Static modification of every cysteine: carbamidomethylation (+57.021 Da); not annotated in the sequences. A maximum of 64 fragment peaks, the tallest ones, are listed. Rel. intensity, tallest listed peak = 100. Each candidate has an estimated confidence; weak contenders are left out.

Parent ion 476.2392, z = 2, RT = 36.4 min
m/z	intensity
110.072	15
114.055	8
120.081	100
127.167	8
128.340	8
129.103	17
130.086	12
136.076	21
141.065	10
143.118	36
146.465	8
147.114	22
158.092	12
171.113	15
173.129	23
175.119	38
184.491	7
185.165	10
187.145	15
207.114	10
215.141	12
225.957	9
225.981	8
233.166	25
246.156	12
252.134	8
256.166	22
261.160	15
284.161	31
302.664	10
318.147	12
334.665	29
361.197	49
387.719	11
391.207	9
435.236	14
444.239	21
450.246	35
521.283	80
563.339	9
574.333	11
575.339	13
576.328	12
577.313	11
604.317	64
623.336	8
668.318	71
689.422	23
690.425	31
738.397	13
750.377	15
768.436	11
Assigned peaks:
| m/z | ion |
|---|---|
| 114.06 | b1 |
| 120.08 | immonium F |
| 143.12 | internal GL-CO |
| 158.09 | y1-NH3 |
| 171.11 | internal GL |
| 175.12 | y1 |
| 246.16 | y2 |
| 256.17 | a3 |
| 284.16 | b3 |
| 302.66 | y6-CH4SO++ |
| 318.15 | internal GLM[Oxidation] |
| 334.67 | y6++ |
| 391.21 | y7++ |
| 444.24 | p-CH4SO++ |
| 450.25 | y4 |
| 521.28 | y5 |
| 604.32 | y6-CH4SO |
| 668.32 | y6 |
ID: [Acetyl]-AGLM[Oxidation]AGFAR
Est. probability: 99%
Lower-ranked matches: none
Formula: C41H66N12O12S
Theoretical neutral mass: 950.4644 Da
Mass error: -0.6 ppm
Cleavages seen: 7 of 8
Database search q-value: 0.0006
Measured neutral mass: 950.464 Da
Residues whose order the peaks leave open: G6-F7

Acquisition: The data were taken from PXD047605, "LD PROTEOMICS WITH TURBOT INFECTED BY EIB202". Organism: Scophthalmus maximus. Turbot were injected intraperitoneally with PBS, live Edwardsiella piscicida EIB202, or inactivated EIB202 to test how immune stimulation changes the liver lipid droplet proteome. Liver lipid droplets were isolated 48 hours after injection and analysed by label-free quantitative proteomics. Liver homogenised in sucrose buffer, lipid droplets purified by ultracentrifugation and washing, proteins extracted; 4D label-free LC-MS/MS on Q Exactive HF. Conditions of this sample: material: liver lipid droplets; time: 48 hours post-injection; treatment: PBS injection (control). Digestion enzyme: trypsin. Setup: Q Exactive HF, HCD.